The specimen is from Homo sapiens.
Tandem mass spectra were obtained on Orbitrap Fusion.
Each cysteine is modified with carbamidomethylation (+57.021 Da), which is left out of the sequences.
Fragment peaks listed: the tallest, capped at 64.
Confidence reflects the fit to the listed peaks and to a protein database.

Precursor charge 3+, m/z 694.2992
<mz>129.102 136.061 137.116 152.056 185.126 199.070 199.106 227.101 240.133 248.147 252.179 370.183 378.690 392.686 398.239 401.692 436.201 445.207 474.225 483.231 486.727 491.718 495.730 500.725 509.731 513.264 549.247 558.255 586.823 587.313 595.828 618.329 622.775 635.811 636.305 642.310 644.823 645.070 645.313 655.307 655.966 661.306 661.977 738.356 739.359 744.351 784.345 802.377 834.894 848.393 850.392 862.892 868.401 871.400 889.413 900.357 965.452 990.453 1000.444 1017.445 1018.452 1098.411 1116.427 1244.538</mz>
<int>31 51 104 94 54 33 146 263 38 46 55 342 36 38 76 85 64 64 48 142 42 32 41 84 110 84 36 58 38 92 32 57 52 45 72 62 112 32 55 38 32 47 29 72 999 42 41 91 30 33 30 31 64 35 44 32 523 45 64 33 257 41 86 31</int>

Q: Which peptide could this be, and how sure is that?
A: R(+10)K(+8)AEDS(ph)DSEPEPEDNVR(+10)
ID confidence: confident

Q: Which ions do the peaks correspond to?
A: 739.359 -> y6+, 965.452 -> y8+, 370.183 -> y6++, 227.101 -> int. EP, 1018.452 -> b9-H3PO4+, 199.106 -> int. EP-CO, 483.231 -> y8++, 509.731 -> b9-H3PO4++, 802.377 -> b7-H3PO4+, 1116.427 -> b9+, 401.692 -> b7-H3PO4++, 513.264 -> y4+, 398.239 -> y3+, 445.207 -> b8-H3PO4++, 868.401 -> y7+, 642.310 -> y5+, 558.255 -> b10-H3PO4++, 618.329 -> b5+, 185.126 -> y1+, 622.775 -> b11-H3PO4++, 474.225 -> y8-H2O++, 889.413 -> b8-H3PO4+, 1098.411 -> b9-H2O+, 900.357 -> b7+, 1244.538 -> b11-H3PO4+, 850.392 -> y7-H2O+

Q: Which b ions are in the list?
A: b5, b7 and b9.

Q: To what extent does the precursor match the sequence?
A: m/z calculated: 694.2986. Resulting error: +0.8 ppm.

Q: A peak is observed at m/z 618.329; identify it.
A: The identity of the m/z 618.329 peak is b5+: the first 5 residues (RKAED), charge 1+.